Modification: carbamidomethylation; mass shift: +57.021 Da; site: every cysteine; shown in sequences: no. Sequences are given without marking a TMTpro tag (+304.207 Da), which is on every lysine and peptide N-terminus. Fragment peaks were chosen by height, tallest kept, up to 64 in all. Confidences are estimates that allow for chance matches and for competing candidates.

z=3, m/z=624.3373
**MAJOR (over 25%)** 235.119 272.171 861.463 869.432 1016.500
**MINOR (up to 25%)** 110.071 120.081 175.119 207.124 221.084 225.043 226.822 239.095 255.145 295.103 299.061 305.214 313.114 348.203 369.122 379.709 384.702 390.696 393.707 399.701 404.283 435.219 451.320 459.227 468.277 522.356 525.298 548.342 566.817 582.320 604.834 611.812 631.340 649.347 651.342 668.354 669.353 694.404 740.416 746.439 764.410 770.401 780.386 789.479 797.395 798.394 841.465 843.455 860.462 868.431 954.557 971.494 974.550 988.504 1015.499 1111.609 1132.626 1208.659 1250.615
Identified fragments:
- y1 +K, 451.32
- y2 +A, 522.36
- y4 +GD, 694.40
- y6 +LF, 954.56
- b3 +ENT, 649.35
- b4²⁺ +H, 393.71
- b5²⁺ +M, 459.23
- b3-H2O, 631.34
- b4-H2O²⁺, 384.70
- imm. H, 110.07
- imm. F, 120.08
- whole tag, 305.21
Candidate: ENTHMLFGDAK, 90%
Molecular formula: C70[13C]14H133N17[15N]4O24S; Error: -0.2 ppm; Explained intensity: 12%; Backbone bonds with an ion: 6 of 10; Precursor neutral mass: 1869.990 Da

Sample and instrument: Digestion enzyme: trypsin. Instrument = Orbitrap Fusion Lumos.